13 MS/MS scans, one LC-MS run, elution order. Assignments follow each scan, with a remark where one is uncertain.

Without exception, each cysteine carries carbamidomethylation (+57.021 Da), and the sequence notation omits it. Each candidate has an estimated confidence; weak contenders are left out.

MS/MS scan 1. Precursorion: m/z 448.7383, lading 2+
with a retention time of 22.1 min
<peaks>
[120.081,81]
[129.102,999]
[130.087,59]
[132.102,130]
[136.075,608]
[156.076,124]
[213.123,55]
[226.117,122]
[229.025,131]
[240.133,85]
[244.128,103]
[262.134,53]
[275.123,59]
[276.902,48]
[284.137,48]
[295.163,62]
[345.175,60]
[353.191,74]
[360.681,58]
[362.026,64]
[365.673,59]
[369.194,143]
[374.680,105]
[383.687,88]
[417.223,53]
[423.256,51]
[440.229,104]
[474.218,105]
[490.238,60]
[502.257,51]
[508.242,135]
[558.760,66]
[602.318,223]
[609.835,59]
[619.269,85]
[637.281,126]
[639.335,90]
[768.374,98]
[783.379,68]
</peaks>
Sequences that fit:
1) KETDKYI, probability 90%
Precursor error: -3.4 ppm
Organism: Homo sapiens
Interpreted peaks:
<peaks>
[120.081,81] = none
[129.102,999] = none
[130.087,59] = none
[132.102,130] = y1
[136.075,608] = immonium Y
[156.076,124] = none
[213.123,55] = none
[226.117,122] = none
[229.025,131] = none
[240.133,85] = b2-18
[244.128,103] = none
[262.134,53] = none
[275.123,59] = none
[276.902,48] = none
[284.137,48] = none
[295.163,62] = y2
[345.175,60] = TDK internal
[353.191,74] = none
[360.681,58] = none
[362.026,64] = none
[365.673,59] = none
[369.194,143] = none
[374.680,105] = b6-17^2+
[383.687,88] = none
[417.223,53] = none
[423.256,51] = y3
[440.229,104] = p-17^2+
[474.218,105] = b4
[490.238,60] = none
[502.257,51] = none
[508.242,135] = TDKY internal
[558.760,66] = none
[602.318,223] = b5
[609.835,59] = none
[619.269,85] = none
[637.281,126] = none
[639.335,90] = y5
[768.374,98] = y6
[783.379,68] = none
</peaks>

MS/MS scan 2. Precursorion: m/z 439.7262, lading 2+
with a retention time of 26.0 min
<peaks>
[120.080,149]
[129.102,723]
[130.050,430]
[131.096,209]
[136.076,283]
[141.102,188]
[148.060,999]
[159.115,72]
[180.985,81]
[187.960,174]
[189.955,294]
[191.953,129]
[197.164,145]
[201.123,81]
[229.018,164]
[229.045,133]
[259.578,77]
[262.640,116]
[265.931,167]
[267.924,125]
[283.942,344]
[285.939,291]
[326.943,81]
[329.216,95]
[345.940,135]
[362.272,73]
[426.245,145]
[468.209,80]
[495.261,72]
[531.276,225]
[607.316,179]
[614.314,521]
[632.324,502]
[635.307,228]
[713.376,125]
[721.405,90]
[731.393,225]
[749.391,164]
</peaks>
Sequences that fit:
1) KSLSDTVE, probability 85%
2) something unlisted, probability 15%
Precursor error: -1.6 ppm
Organism: Homo sapiens
Interpreted peaks:
<peaks>
[120.080,149] = none
[129.102,723] = none
[130.050,430] = y1-18
[131.096,209] = none
[136.076,283] = none
[141.102,188] = none
[148.060,999] = y1
[159.115,72] = none
[180.985,81] = none
[187.960,174] = none
[189.955,294] = none
[191.953,129] = none
[197.164,145] = none
[201.123,81] = none
[229.018,164] = none
[229.045,133] = none
[259.578,77] = none
[262.640,116] = none
[265.931,167] = none
[267.924,125] = none
[283.942,344] = none
[285.939,291] = none
[326.943,81] = none
[329.216,95] = b3
[345.940,135] = none
[362.272,73] = none
[426.245,145] = none
[468.209,80] = none
[495.261,72] = none
[531.276,225] = b5
[607.316,179] = none
[614.314,521] = b6-18
[632.324,502] = b6
[635.307,228] = none
[713.376,125] = b7-18
[721.405,90] = none
[731.393,225] = b7
[749.391,164] = none
</peaks>

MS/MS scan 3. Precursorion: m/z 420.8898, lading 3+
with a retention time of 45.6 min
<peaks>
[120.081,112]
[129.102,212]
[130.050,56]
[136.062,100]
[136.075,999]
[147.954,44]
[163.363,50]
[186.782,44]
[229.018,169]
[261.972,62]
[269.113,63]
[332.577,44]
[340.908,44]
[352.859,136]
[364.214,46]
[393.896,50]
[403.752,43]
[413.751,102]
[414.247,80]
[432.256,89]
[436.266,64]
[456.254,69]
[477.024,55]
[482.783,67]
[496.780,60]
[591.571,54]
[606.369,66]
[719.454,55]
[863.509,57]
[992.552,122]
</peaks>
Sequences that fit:
1) KLGHGLLSGEYS, probability 99%
Precursor error: -2.7 ppm
Organism: Homo sapiens
Interpreted peaks:
<peaks>
[120.081,112] = none
[129.102,212] = none
[130.050,56] = none
[136.062,100] = none
[136.075,999] = immonium Y
[147.954,44] = none
[163.363,50] = none
[186.782,44] = none
[229.018,169] = none
[261.972,62] = none
[269.113,63] = y2
[332.577,44] = none
[340.908,44] = none
[352.859,136] = none
[364.214,46] = none
[393.896,50] = none
[403.752,43] = b8^2+
[413.751,102] = none
[414.247,80] = none
[432.256,89] = b9^2+
[436.266,64] = b4
[456.254,69] = none
[477.024,55] = none
[482.783,67] = none
[496.780,60] = b10^2+
[591.571,54] = none
[606.369,66] = b6
[719.454,55] = b7
[863.509,57] = b9
[992.552,122] = b10
</peaks>

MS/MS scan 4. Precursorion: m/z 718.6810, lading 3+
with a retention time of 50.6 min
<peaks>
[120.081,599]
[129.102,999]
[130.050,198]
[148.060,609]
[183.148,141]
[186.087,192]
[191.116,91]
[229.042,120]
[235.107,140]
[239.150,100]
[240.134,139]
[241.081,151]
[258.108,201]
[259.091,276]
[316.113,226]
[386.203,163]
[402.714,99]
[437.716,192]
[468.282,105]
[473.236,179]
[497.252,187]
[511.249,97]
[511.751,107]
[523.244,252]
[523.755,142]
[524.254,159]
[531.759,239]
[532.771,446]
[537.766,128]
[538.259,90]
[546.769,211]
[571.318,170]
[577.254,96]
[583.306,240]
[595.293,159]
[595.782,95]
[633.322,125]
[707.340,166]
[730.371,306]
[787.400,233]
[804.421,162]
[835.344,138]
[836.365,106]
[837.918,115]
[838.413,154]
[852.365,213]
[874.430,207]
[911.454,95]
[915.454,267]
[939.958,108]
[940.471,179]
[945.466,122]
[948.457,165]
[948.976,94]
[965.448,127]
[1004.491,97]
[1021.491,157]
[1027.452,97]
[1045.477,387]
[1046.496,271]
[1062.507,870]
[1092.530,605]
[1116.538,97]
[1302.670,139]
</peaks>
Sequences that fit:
1) KQEGKSTDFAPIKEDFGQE, probability 99%
Precursor error: -3.0 ppm
Organism: Homo sapiens
Interpreted peaks:
<peaks>
[120.081,599] = b2-18^2+
[129.102,999] = none
[130.050,198] = y1-18
[148.060,609] = y1
[183.148,141] = none
[186.087,192] = GQ internal
[191.116,91] = none
[229.042,120] = none
[235.107,140] = none
[239.150,100] = b2-18
[240.134,139] = b2-17
[241.081,151] = none
[258.108,201] = y2-18
[259.091,276] = y2-17
[316.113,226] = y3-17
[386.203,163] = b3
[402.714,99] = none
[437.716,192] = b8^2+
[468.282,105] = PIKE internal
[473.236,179] = none
[497.252,187] = none
[511.249,97] = b9^2+
[511.751,107] = b9^2+ M+1
[523.244,252] = y9-17^2+
[523.755,142] = none
[524.254,159] = none
[531.759,239] = y9^2+
[532.771,446] = none
[537.766,128] = b10-18^2+
[538.259,90] = b10-17^2+
[546.769,211] = b10^2+
[571.318,170] = b5
[577.254,96] = none
[583.306,240] = PIKED internal
[595.293,159] = b11^2+
[595.782,95] = none
[633.322,125] = none
[707.340,166] = none
[730.371,306] = PIKEDF internal
[787.400,233] = none
[804.421,162] = none
[835.344,138] = y7-17
[836.365,106] = none
[837.918,115] = b15^2+
[838.413,154] = b15^2+ M+1
[852.365,213] = y7
[874.430,207] = b8
[911.454,95] = b16^2+
[915.454,267] = none
[939.958,108] = b17^2+
[940.471,179] = none
[945.466,122] = none
[948.457,165] = none
[948.976,94] = none
[965.448,127] = y8
[1004.491,97] = none
[1021.491,157] = b9
[1027.452,97] = none
[1045.477,387] = y9-17
[1046.496,271] = none
[1062.507,870] = y9
[1092.530,605] = b10
[1116.538,97] = none
[1302.670,139] = b12
</peaks>

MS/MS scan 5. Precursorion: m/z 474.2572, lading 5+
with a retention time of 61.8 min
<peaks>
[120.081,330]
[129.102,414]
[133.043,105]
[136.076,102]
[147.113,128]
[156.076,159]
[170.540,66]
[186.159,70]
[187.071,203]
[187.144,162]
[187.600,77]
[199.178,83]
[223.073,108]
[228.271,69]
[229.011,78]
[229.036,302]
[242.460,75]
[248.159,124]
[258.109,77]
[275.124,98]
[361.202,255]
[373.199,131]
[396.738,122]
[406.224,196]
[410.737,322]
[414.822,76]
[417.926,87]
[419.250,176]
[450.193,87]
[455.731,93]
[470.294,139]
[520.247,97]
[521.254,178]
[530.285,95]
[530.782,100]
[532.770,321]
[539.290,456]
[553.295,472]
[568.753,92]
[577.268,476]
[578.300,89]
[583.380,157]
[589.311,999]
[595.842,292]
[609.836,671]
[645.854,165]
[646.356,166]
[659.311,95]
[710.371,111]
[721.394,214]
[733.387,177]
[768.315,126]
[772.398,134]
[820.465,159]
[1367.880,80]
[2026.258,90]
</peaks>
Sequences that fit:
1) KEGHVGLVQELLGRGSSVDSATK, probability 90%
Precursor error: -2.4 ppm
Organism: Homo sapiens
Interpreted peaks:
<peaks>
[120.081,330] = none
[129.102,414] = y1-18
[133.043,105] = none
[136.076,102] = none
[147.113,128] = y1
[156.076,159] = none
[170.540,66] = none
[186.159,70] = none
[187.071,203] = none
[187.144,162] = none
[187.600,77] = none
[199.178,83] = none
[223.073,108] = none
[228.271,69] = none
[229.011,78] = none
[229.036,302] = none
[242.460,75] = none
[248.159,124] = y2
[258.109,77] = none
[275.124,98] = none
[361.202,255] = b7^2+
[373.199,131] = none
[396.738,122] = none
[406.224,196] = y4
[410.737,322] = b8^2+
[414.822,76] = none
[417.926,87] = none
[419.250,176] = none
[450.193,87] = none
[455.731,93] = none
[470.294,139] = none
[520.247,97] = none
[521.254,178] = y5
[530.285,95] = b10-18^2+
[530.782,100] = b10-18^2+ M+1
[532.770,321] = y11^2+
[539.290,456] = b10^2+
[553.295,472] = none
[568.753,92] = none
[577.268,476] = none
[578.300,89] = none
[583.380,157] = none
[589.311,999] = y12^2+
[595.842,292] = none
[609.836,671] = none
[645.854,165] = y13^2+
[646.356,166] = y13^2+ M+1
[659.311,95] = none
[710.371,111] = y14^2+
[721.394,214] = b7
[733.387,177] = none
[768.315,126] = none
[772.398,134] = none
[820.465,159] = b8
[1367.880,80] = none
[2026.258,90] = none
</peaks>

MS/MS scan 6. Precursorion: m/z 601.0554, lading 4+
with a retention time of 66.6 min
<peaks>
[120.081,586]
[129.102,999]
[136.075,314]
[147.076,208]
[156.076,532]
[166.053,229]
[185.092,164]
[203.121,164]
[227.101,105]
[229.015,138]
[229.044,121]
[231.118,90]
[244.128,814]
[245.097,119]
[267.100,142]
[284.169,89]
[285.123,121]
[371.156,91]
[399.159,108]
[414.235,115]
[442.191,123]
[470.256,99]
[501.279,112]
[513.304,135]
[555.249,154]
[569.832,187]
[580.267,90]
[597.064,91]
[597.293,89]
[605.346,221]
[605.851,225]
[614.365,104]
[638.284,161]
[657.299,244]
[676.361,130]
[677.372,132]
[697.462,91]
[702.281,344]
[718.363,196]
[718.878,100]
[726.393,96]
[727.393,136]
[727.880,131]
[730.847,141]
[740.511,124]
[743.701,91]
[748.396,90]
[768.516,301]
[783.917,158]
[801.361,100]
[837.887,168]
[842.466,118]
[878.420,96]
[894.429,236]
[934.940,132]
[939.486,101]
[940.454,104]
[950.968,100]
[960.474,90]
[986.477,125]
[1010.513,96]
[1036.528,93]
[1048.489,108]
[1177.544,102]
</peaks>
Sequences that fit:
1) KAMVALIDVFHQYSGREGDKH, probability 99%
Precursor error: -3.5 ppm
Organism: Homo sapiens
Interpreted peaks:
<peaks>
[120.081,586] = immonium F
[129.102,999] = none
[136.075,314] = immonium Y
[147.076,208] = none
[156.076,532] = y1
[166.053,229] = none
[185.092,164] = none
[203.121,164] = none
[227.101,105] = none
[229.015,138] = none
[229.044,121] = none
[231.118,90] = none
[244.128,814] = none
[245.097,119] = none
[267.100,142] = none
[284.169,89] = y2
[285.123,121] = none
[371.156,91] = none
[399.159,108] = none
[414.235,115] = none
[442.191,123] = none
[470.256,99] = none
[501.279,112] = b5
[513.304,135] = none
[555.249,154] = none
[569.832,187] = none
[580.267,90] = y10-17^2+
[597.064,91] = none
[597.293,89] = none
[605.346,221] = none
[605.851,225] = none
[614.365,104] = b6
[638.284,161] = none
[657.299,244] = y11^2+
[676.361,130] = none
[677.372,132] = b12^2+
[697.462,91] = none
[702.281,344] = none
[718.363,196] = none
[718.878,100] = none
[726.393,96] = none
[727.393,136] = none
[727.880,131] = none
[730.847,141] = y12^2+
[740.511,124] = none
[743.701,91] = none
[748.396,90] = none
[768.516,301] = none
[783.917,158] = none
[801.361,100] = none
[837.887,168] = y14^2+
[842.466,118] = b8
[878.420,96] = none
[894.429,236] = y15^2+
[934.940,132] = none
[939.486,101] = none
[940.454,104] = none
[950.968,100] = y16^2+
[960.474,90] = none
[986.477,125] = y17^2+
[1010.513,96] = none
[1036.528,93] = none
[1048.489,108] = y9
[1177.544,102] = none
</peaks>
Probably mixed in: KLGDVYVNDAFGTAHRAHSSM(+15.99)VGVNLPQ, 5+, precursor 600.70. Ions: 147.076 [y1], 244.128 [y2], 414.235 [b4], 513.304 [b5], 676.361 [b6], 960.474 [y9]

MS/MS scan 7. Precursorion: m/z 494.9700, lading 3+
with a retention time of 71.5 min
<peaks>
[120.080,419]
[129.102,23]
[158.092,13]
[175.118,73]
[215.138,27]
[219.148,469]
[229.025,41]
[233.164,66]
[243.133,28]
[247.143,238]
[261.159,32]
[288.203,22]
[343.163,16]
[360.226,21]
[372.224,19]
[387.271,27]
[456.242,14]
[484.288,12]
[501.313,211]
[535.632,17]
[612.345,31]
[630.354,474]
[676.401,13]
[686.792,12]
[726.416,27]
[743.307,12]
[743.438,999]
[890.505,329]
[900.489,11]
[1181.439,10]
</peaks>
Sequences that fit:
1) VSQRLRLEVLNR, probability 85%
2) something unlisted, probability 15%
Precursor error: +6.1 ppm
Interpreted peaks:
<peaks>
[120.080,419] = none
[129.102,23] = none
[158.092,13] = y1-17
[175.118,73] = y1
[215.138,27] = LE-28 internal
[219.148,469] = none
[229.025,41] = none
[233.164,66] = none
[243.133,28] = LE internal
[247.143,238] = none
[261.159,32] = none
[288.203,22] = none
[343.163,16] = none
[360.226,21] = none
[372.224,19] = y6^2+
[387.271,27] = none
[456.242,14] = EVLN internal
[484.288,12] = y4-17
[501.313,211] = y4
[535.632,17] = none
[612.345,31] = y5-18
[630.354,474] = y5
[676.401,13] = none
[686.792,12] = none
[726.416,27] = y6-17
[743.307,12] = none
[743.438,999] = y6
[890.505,329] = none
[900.489,11] = none
[1181.439,10] = none
</peaks>

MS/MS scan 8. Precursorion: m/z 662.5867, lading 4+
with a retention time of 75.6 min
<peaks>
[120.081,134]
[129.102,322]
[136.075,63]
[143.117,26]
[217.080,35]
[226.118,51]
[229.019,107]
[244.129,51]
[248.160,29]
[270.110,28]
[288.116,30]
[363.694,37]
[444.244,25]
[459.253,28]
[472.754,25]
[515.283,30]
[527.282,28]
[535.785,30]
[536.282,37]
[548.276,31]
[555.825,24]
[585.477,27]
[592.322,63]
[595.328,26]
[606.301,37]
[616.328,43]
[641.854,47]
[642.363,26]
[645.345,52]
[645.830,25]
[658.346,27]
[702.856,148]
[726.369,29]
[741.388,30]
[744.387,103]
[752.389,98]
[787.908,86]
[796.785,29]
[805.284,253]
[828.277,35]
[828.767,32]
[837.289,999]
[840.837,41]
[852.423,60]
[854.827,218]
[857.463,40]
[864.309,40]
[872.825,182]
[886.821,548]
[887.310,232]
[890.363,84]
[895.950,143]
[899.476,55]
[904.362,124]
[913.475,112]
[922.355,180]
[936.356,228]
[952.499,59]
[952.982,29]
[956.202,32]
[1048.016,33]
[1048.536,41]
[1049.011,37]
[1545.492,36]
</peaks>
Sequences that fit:
1) KDTVATQLSEAVDATRGAVQSGVDKT, probability 90%
Precursor error: -10.7 ppm
Organism: Homo sapiens
Interpreted peaks:
<peaks>
[120.081,134] = none
[129.102,322] = none
[136.075,63] = none
[143.117,26] = none
[217.080,35] = none
[226.118,51] = b2-18
[229.019,107] = none
[244.129,51] = b2
[248.160,29] = y2
[270.110,28] = none
[288.116,30] = none
[363.694,37] = b7-18^2+
[444.244,25] = b4
[459.253,28] = none
[472.754,25] = b9^2+
[515.283,30] = b5
[527.282,28] = none
[535.785,30] = none
[536.282,37] = none
[548.276,31] = none
[555.825,24] = none
[585.477,27] = none
[592.322,63] = none
[595.328,26] = none
[606.301,37] = y6
[616.328,43] = b6
[641.854,47] = none
[642.363,26] = none
[645.345,52] = y13^2+
[645.830,25] = none
[658.346,27] = p-17^4+
[702.856,148] = y14^2+
[726.369,29] = b7-18
[741.388,30] = none
[744.387,103] = b7
[752.389,98] = y15^2+
[787.908,86] = y16^2+
[796.785,29] = none
[805.284,253] = none
[828.277,35] = none
[828.767,32] = none
[837.289,999] = none
[840.837,41] = none
[852.423,60] = y17^2+
[854.827,218] = none
[857.463,40] = b8
[864.309,40] = none
[872.825,182] = none
[886.821,548] = none
[887.310,232] = none
[890.363,84] = none
[895.950,143] = y18^2+
[899.476,55] = none
[904.362,124] = none
[913.475,112] = none
[922.355,180] = none
[936.356,228] = none
[952.499,59] = y19^2+
[952.982,29] = none
[956.202,32] = none
[1048.016,33] = none
[1048.536,41] = none
[1049.011,37] = none
[1545.492,36] = none
</peaks>

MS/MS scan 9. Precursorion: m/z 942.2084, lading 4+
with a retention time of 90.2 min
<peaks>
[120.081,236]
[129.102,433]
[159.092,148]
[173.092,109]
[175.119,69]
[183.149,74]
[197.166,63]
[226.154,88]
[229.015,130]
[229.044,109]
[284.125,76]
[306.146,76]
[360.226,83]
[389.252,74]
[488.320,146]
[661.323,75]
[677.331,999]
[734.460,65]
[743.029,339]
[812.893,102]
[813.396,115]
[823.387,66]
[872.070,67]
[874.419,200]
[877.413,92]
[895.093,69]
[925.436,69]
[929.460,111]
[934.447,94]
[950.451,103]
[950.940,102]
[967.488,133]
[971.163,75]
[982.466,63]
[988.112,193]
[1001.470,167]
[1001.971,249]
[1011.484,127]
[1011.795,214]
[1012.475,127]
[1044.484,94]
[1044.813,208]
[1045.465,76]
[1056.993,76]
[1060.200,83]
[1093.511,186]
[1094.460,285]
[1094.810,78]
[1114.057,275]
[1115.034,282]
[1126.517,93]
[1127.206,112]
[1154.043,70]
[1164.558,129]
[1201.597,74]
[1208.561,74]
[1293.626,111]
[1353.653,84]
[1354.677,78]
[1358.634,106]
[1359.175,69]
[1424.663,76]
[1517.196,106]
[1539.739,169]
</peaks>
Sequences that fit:
1) KFLVFVANFDENDPKTFEGVDPQTTSMRDVYR, probability 90%
Precursor error: -2.6 ppm
Organism: Homo sapiens
Interpreted peaks:
<peaks>
[120.081,236] = immonium F
[129.102,433] = none
[159.092,148] = none
[173.092,109] = none
[175.119,69] = y1
[183.149,74] = none
[197.166,63] = none
[226.154,88] = none
[229.015,130] = none
[229.044,109] = none
[284.125,76] = none
[306.146,76] = none
[360.226,83] = FLV internal
[389.252,74] = b3
[488.320,146] = b4
[661.323,75] = none
[677.331,999] = y11^2+
[734.460,65] = b6
[743.029,339] = y19^3+
[812.893,102] = y14^2+
[813.396,115] = y14^2+ M+1
[823.387,66] = none
[872.070,67] = none
[874.419,200] = none
[877.413,92] = y15^2+
[895.093,69] = none
[925.436,69] = none
[929.460,111] = none
[934.447,94] = none
[950.451,103] = none
[950.940,102] = y16^2+
[967.488,133] = none
[971.163,75] = none
[982.466,63] = none
[988.112,193] = none
[1001.470,167] = y17^2+
[1001.971,249] = y17^2+ M+1
[1011.484,127] = none
[1011.795,214] = none
[1012.475,127] = none
[1044.484,94] = y27^3+
[1044.813,208] = y27^3+ M+1
[1045.465,76] = none
[1056.993,76] = y18-17^2+
[1060.200,83] = none
[1093.511,186] = y28^3+
[1094.460,285] = none
[1094.810,78] = none
[1114.057,275] = y19^2+
[1115.034,282] = none
[1126.517,93] = y29^3+
[1127.206,112] = none
[1154.043,70] = none
[1164.558,129] = none
[1201.597,74] = none
[1208.561,74] = none
[1293.626,111] = b11-17
[1353.653,84] = y11
[1354.677,78] = none
[1358.634,106] = none
[1359.175,69] = none
[1424.663,76] = none
[1517.196,106] = none
[1539.739,169] = b13
</peaks>

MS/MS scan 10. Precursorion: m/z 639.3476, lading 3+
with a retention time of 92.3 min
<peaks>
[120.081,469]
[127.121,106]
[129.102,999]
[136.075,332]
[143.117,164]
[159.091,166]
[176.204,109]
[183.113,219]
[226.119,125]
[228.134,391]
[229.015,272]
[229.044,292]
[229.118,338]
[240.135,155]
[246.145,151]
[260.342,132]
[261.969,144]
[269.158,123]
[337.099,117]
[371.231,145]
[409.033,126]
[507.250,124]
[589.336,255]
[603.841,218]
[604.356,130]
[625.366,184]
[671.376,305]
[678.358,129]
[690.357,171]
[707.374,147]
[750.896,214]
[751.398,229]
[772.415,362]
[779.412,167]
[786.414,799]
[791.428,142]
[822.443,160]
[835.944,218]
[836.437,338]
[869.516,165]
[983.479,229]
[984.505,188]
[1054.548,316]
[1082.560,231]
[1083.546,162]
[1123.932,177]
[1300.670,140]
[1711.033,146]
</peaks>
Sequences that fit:
1) KEIFAPLDERMLGAVQV, probability 90%
Precursor error: -1.4 ppm
Organism: Homo sapiens
Interpreted peaks:
<peaks>
[120.081,469] = immonium F
[127.121,106] = none
[129.102,999] = none
[136.075,332] = none
[143.117,164] = none
[159.091,166] = none
[176.204,109] = none
[183.113,219] = none
[226.119,125] = none
[228.134,391] = y2-18
[229.015,272] = none
[229.044,292] = none
[229.118,338] = y2-17
[240.135,155] = b2-18
[246.145,151] = y2
[260.342,132] = none
[261.969,144] = none
[269.158,123] = none
[337.099,117] = none
[371.231,145] = b3
[409.033,126] = none
[507.250,124] = none
[589.336,255] = b5
[603.841,218] = none
[604.356,130] = none
[625.366,184] = none
[671.376,305] = none
[678.358,129] = none
[690.357,171] = none
[707.374,147] = none
[750.896,214] = b13^2+
[751.398,229] = b13^2+ M+1
[772.415,362] = none
[779.412,167] = none
[786.414,799] = b14^2+
[791.428,142] = none
[822.443,160] = none
[835.944,218] = b15^2+
[836.437,338] = none
[869.516,165] = none
[983.479,229] = none
[984.505,188] = none
[1054.548,316] = none
[1082.560,231] = none
[1083.546,162] = none
[1123.932,177] = none
[1300.670,140] = none
[1711.033,146] = none
</peaks>

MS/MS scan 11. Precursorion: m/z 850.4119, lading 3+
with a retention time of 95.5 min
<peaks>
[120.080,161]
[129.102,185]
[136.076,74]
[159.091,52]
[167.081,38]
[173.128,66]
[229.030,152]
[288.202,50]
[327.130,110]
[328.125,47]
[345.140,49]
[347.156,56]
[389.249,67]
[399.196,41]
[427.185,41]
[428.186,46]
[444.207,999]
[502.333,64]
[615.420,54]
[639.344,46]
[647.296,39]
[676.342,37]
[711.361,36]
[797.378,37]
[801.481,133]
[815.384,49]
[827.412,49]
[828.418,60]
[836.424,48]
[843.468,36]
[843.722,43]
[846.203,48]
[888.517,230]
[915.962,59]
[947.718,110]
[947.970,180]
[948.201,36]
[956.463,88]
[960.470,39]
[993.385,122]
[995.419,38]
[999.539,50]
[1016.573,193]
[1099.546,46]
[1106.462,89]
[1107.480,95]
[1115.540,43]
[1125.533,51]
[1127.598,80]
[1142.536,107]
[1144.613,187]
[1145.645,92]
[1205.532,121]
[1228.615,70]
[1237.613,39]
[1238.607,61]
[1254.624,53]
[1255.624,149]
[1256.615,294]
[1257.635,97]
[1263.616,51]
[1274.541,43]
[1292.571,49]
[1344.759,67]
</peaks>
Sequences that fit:
1) KKNNSSMTYEKLSRAM(+15.99)RYYY, probability 45%
2) KKNNSSM(+15.99)TYEKLSRAMRYYY, probability 10%
3) something unlisted, probability 45%
The peaks do not settle the modification site.
Interpreted peaks for the first candidate:
<peaks>
[120.080,161] = none
[129.102,185] = b2^2+
[136.076,74] = immonium Y
[159.091,52] = none
[167.081,38] = none
[173.128,66] = none
[229.030,152] = none
[288.202,50] = none
[327.130,110] = none
[328.125,47] = none
[345.140,49] = y2
[347.156,56] = none
[389.249,67] = none
[399.196,41] = none
[427.185,41] = none
[428.186,46] = none
[444.207,999] = none
[502.333,64] = none
[615.420,54] = none
[639.344,46] = none
[647.296,39] = none
[676.342,37] = none
[711.361,36] = none
[797.378,37] = none
[801.481,133] = none
[815.384,49] = none
[827.412,49] = none
[828.418,60] = none
[836.424,48] = none
[843.468,36] = none
[843.722,43] = none
[846.203,48] = none
[888.517,230] = none
[915.962,59] = none
[947.718,110] = none
[947.970,180] = none
[948.201,36] = none
[956.463,88] = none
[960.470,39] = none
[993.385,122] = none
[995.419,38] = none
[999.539,50] = none
[1016.573,193] = none
[1099.546,46] = none
[1106.462,89] = none
[1107.480,95] = none
[1115.540,43] = none
[1125.533,51] = y8
[1127.598,80] = none
[1142.536,107] = none
[1144.613,187] = none
[1145.645,92] = none
[1205.532,121] = none
[1228.615,70] = none
[1237.613,39] = none
[1238.607,61] = y9
[1254.624,53] = none
[1255.624,149] = none
[1256.615,294] = none
[1257.635,97] = none
[1263.616,51] = none
[1274.541,43] = none
[1292.571,49] = none
[1344.759,67] = none
</peaks>

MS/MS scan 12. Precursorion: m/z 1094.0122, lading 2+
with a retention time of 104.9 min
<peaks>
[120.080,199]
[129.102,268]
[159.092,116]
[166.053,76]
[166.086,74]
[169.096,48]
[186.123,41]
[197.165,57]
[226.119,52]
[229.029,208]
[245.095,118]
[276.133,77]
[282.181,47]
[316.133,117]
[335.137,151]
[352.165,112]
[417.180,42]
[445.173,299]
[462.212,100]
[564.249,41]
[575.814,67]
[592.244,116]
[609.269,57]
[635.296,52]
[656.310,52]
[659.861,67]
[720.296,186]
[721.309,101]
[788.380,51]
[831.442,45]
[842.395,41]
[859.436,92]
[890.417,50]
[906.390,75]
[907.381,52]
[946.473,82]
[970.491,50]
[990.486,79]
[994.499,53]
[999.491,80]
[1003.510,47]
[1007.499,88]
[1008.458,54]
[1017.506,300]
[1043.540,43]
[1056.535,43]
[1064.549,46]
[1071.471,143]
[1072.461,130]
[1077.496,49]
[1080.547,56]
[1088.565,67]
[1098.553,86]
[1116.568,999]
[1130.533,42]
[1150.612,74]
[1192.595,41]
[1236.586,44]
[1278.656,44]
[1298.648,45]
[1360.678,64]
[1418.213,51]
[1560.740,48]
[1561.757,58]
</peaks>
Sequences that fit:
1) KGILSCEASAVPM(+15.99)AEFQWF, probability 99%
Precursor error: -3.6 ppm
Organism: Homo sapiens
Interpreted peaks:
<peaks>
[120.080,199] = immonium F
[129.102,268] = none
[159.092,116] = immonium W
[166.053,76] = none
[166.086,74] = y1
[169.096,48] = b2-17
[186.123,41] = b2
[197.165,57] = none
[226.119,52] = none
[229.029,208] = none
[245.095,118] = PM(+15.99) internal
[276.133,77] = FQ internal
[282.181,47] = b3-17
[316.133,117] = PM(+15.99)A internal
[335.137,151] = none
[352.165,112] = y2
[417.180,42] = none
[445.173,299] = PM(+15.99)AE internal
[462.212,100] = y3-18
[564.249,41] = none
[575.814,67] = none
[592.244,116] = PM(+15.99)AEF internal
[609.269,57] = none
[635.296,52] = none
[656.310,52] = none
[659.861,67] = none
[720.296,186] = none
[721.309,101] = none
[788.380,51] = none
[831.442,45] = a8
[842.395,41] = none
[859.436,92] = b8
[890.417,50] = none
[906.390,75] = none
[907.381,52] = none
[946.473,82] = b9
[970.491,50] = none
[990.486,79] = none
[994.499,53] = none
[999.491,80] = b10-18
[1003.510,47] = none
[1007.499,88] = none
[1008.458,54] = none
[1017.506,300] = b10
[1043.540,43] = none
[1056.535,43] = none
[1064.549,46] = none
[1071.471,143] = y8
[1072.461,130] = none
[1077.496,49] = none
[1080.547,56] = none
[1088.565,67] = none
[1098.553,86] = b11-18
[1116.568,999] = b11
[1130.533,42] = none
[1150.612,74] = none
[1192.595,41] = none
[1236.586,44] = none
[1278.656,44] = none
[1298.648,45] = none
[1360.678,64] = b13
[1418.213,51] = none
[1560.740,48] = b15
[1561.757,58] = b15 M+1
</peaks>

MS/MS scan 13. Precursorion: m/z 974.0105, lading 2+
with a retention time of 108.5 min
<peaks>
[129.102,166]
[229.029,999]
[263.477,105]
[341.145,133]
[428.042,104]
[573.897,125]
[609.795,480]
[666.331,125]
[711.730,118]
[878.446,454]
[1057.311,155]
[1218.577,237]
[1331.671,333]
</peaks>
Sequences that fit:
1) KAFMTADLPNELIELLE, probability 60%
2) something unlisted, probability 40%
Interpreted peaks:
<peaks>
[129.102,166] = none
[229.029,999] = none
[263.477,105] = none
[341.145,133] = PNE internal
[428.042,104] = none
[573.897,125] = none
[609.795,480] = b11^2+
[666.331,125] = b12^2+
[711.730,118] = none
[878.446,454] = b8
[1057.311,155] = none
[1218.577,237] = b11
[1331.671,333] = b12
</peaks>

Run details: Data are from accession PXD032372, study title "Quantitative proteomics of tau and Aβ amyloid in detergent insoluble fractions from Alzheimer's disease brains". Organism(s): Homo sapiens. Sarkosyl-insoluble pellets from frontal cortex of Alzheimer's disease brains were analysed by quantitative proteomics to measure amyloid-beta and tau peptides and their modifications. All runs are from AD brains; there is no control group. 1% sarkosyl extraction of frontal cortex, 100,000g pellet, trypsin or Lys-N digestion, stable isotope labelled standards, label-free LC-MS/MS on Orbitrap. Sample conditions: material: frontal cortex; clinical group: Alzheimer's disease. Proteins were proteolysed with Lys-N. MS2 spectra: HCD, acquired on Orbitrap Eclipse.